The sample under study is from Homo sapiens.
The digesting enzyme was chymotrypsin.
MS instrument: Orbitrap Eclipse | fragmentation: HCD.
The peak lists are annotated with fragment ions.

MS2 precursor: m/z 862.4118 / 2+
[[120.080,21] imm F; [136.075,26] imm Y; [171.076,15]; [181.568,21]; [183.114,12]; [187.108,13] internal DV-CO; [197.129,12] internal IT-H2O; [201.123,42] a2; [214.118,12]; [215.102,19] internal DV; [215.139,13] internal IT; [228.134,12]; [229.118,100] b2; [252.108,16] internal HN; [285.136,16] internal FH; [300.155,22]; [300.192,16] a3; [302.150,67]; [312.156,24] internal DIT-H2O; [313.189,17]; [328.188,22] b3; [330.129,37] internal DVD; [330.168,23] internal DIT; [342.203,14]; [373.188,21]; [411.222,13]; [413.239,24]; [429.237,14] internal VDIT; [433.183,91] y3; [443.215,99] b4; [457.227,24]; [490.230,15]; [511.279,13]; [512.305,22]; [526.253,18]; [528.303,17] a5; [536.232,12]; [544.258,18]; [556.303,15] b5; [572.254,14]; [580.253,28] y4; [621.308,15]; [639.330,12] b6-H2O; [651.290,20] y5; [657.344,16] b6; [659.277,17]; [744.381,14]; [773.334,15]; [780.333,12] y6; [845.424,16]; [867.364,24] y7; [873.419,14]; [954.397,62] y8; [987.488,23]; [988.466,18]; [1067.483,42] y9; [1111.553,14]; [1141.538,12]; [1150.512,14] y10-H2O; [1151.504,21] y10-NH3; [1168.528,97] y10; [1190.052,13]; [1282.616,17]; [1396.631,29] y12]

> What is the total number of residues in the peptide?
The peptide has 15 residues.

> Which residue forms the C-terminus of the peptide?
Tyrosine (Y)

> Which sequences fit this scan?
LDVDITLSSEAFHNY 99%

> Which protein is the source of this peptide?
Reticulon-3 (RTN3, O95197), residues 916 to 930.

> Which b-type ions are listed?
b2, b3, b4, b5 and b6.